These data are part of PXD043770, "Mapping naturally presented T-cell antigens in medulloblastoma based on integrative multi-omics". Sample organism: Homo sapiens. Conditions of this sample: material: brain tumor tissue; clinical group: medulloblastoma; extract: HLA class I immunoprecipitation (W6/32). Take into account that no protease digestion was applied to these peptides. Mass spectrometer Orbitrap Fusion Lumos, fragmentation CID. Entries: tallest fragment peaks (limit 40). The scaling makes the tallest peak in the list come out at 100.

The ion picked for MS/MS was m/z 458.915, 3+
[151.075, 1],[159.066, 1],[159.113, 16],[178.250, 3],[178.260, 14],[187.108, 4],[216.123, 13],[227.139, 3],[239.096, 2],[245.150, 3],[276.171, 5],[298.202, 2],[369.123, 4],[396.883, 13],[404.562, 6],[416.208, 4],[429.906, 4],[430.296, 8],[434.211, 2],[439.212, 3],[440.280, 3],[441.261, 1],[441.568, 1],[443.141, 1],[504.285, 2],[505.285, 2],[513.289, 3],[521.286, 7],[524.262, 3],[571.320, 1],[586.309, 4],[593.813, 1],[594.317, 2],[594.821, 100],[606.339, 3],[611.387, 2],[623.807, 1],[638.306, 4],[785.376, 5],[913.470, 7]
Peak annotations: 524.262 -> y3 +WRY | 638.306 -> y4 +N | 785.376 -> y5 +F | 913.470 -> y6 +K | 521.286 -> y7(2+) +K | 594.821 -> y8(2+) +F | 396.883 -> y8(3+) | 429.906 -> y9(3+) +V | 187.108 -> b2 +SV | 586.309 -> y8-NH3(2+) | 159.113 -> a2 | 276.171 -> int FK
First choice: SVFKKFNWRY
P(correct): 99%
Matched intensity: 65% | Bonds covered: 7 of 9 | From protein: SWI/SNF-related matrix-associated actin-dependent regulator of chromatin subfamily A member 5 (SMARCA5, O60264) | Protein's organism: Homo sapiens | Precursor neutral mass: 1373.723 Da | Residues the ladder does not order: W8-Y10